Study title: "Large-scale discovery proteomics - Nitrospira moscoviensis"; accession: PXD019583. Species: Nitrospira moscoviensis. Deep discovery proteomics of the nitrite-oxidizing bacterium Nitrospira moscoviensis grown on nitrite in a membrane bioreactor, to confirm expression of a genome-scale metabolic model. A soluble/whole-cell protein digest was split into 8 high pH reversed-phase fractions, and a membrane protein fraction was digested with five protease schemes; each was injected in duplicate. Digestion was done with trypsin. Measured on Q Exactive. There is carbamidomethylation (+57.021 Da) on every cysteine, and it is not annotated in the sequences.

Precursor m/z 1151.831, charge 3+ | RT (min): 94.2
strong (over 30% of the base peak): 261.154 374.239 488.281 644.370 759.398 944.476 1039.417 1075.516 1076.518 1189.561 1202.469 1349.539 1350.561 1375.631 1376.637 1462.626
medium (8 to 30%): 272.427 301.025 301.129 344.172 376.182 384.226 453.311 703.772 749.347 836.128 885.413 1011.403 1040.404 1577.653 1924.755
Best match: YDQTSHSGYYFIDSEEGVWNMGQDGVNLGGK
Confidence: 90%
Runners-up: none found
Theoretical neutral mass: 3452.4892 Da | Explained intensity: 77% | Backbone bonds with an ion: 14 of 30 | From protein: Glutamine synthetase (glnA, A0A0K2G9R8) | Residues: 141-171
Peaks accounted for: y3 (261.15) | int. WN (301.13) | y4 (374.24) | int. GVNL (384.23) | y5 (488.28) | y7 (644.37) | y8 (759.40) | y10 (944.48) | b9 (1039.42) | y11 (1075.52) | y11 13C (1076.52) | y12 (1189.56) | b10 (1202.47) | b11 (1349.54) | y13 (1375.63) | y13 13C (1376.64) | b12 (1462.63) | b13 (1577.65)